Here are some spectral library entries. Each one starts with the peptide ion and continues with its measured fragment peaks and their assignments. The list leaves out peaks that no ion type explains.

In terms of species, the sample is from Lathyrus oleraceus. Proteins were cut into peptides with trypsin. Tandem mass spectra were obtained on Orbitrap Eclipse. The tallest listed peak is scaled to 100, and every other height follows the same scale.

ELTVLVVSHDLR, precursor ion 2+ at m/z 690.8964
173.13 <11> int TV-CO
175.12 <9> y1
185.16 <6> int VL-CO
187.11 <2> int VS
201.12 <8> int TV
213.16 <5> int VL
215.14 <31> a2
225.12 <8> b2-H2O
243.13 <16> b2
288.20 <51> y2
296.20 <4> int LTV-H2O
314.21 <6> int LTV
326.17 <37> b3-H2O
344.18 <21> b3
363.70 <3> y6 2+
403.23 <6> y3
413.23 <4> y7 2+
415.26 <4> a4
425.24 <34> b4-H2O
443.25 <13> b4
469.78 <9> y8 2+
519.31 <5> y9 2+
528.34 <4> a5
538.32 <12> b5-H2O
540.29 <10> y4
556.33 <10> b5
569.83 <11> y10 2+
610.29 <3> y5-NH3
627.32 <43> y5
637.39 <7> b6-H2O
655.41 <3> b6
681.89 <4> p-H2O 2+
709.36 <2> y6-NH3
726.39 <82> y6
808.43 <4> y7-NH3
825.46 <84> y7
920.53 <2> y8-H2O
921.51 <2> y8-NH3
938.54 <100> y8
1037.61 <31> y9
1093.59 <6> b10
1138.65 <27> y10
Match probability: 0.99

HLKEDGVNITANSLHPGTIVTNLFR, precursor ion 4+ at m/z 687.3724
110.07 <29> immonium H
120.08 <29> immonium F
175.12 <10> y1
223.16 <12> a2
251.15 <18> b2
438.72 <13> b8-NH3 2+
439.22 <14> b8-NH3 2+ M+1
447.23 <21> b8 2+
490.27 <11> b4-H2O
559.32 <7> y10 2+
619.35 <9> y11-NH3 2+
623.31 <14> b5
627.85 <8> y11 2+
650.36 <10> y5
680.34 <7> b6
749.43 <17> y6
779.41 <15> b7
784.93 <7> y14 2+
820.45 <19> y15 2+
820.95 <35> y15 2+ M+1
870.98 <29> y16 2+
876.43 <8> b8-NH3
893.45 <17> b8
1020.59 <12> y9
1117.64 <100> y10
1254.70 <11> y11
Match probability: 0.99

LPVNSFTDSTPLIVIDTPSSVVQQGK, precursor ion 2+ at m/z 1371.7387
120.08 <7> immonium F
183.15 <17> a2
211.14 <17> b2
310.21 <9> b3
311.17 <31> int PVN
314.18 <9> y3-H2O
315.17 <14> y3-NH3
324.23 <9> int PLI
332.19 <17> y3
349.15 <8> int NSF
371.19 <11> int PSSV
398.20 <16> int PVNS
423.30 <9> int PLIV
424.25 <16> b4
442.24 <14> y4-H2O
443.23 <27> y4-NH3
460.25 <29> y4
470.26 <9> int PSSVV
511.29 <13> b5
536.38 <8> int PLIVI
545.27 <14> int PVNSF
559.32 <47> y5
598.32 <12> int PSSVVQ
646.32 <8> int PVNSFT
745.42 <15> y7
874.43 <27> b8
912.48 <12> y9-NH3
929.51 <100> y9
1030.55 <54> y10
1044.50 <28> b10-H2O
1062.51 <17> b10
1128.56 <8> y11-NH3
1145.58 <45> y11
1258.67 <51> y12
1272.65 <14> b12
1357.73 <46> y13
1358.74 <53> y13 M+1
1368.71 <8> b13-NH3
1385.73 <13> b13
1470.81 <10> y14
1471.83 <16> y14 M+1
1680.95 <36> y16
1681.95 <57> y16 M+1
Match probability: 0.99

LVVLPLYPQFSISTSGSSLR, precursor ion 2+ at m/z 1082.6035
120.08 <3> immonium F
136.08 <4> immonium Y
183.15 <13> int LP-CO
185.16 <26> a2
211.14 <15> int LP
213.16 <40> b2
226.12 <5> int PQ
310.21 <3> int VLP
312.23 <43> b3
324.23 <4> int LPL
374.21 <14> int PLY
397.32 <5> a4
409.28 <3> int VVLP
423.30 <3> int VLPL
425.31 <6> b4
487.29 <7> int LPLY
522.37 <5> b5
606.32 <3> y6
683.85 <6> y13 2+
684.35 <9> y13 2+ M+1
707.37 <3> y7
765.39 <6> y14 2+
765.89 <9> y14 2+ M+1
794.40 <7> y8
870.45 <3> y16 2+
907.49 <4> y9
994.52 <9> y10
1141.58 <6> y11
1142.58 <7> y11 M+1
1269.64 <4> y12
1270.65 <4> y12 M+1
1349.67 <3> y13-NH3
1366.70 <70> y13
1367.70 <100> y13 M+1
1529.75 <10> y14
1739.89 <19> y16
Match probability: 0.99

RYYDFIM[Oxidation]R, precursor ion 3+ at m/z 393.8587
86.10 <12> immonium L/I
88.04 <4> immonium D
112.09 <2> immonium R-NH3
120.08 <82> immonium F
136.08 <50> immonium Y
157.11 <5> y1-H2O
158.09 <4> y1-NH3
175.12 <17> y1
218.12 <2> y3 2+
235.11 <5> int DF-CO
258.16 <51> y2-CH4SO
261.12 <2> int IM[Oxidation]
263.10 <2> int DF
292.18 <13> a2
303.15 <5> b2-NH3
305.13 <2> y2-NH3
320.17 <28> b2
322.15 <32> y2
371.24 <41> y3-CH4SO
435.24 <23> y3
455.24 <19> a3
466.21 <2> b3-NH3
483.24 <25> b3
518.31 <18> y4-CH4SO
581.24 <9> b4-NH3
582.31 <5> y4
598.26 <100> b4
633.34 <6> y5-CH4SO
717.33 <4> a5
727.32 <4> b5-H2O
745.33 <11> b5
Match probability: 0.99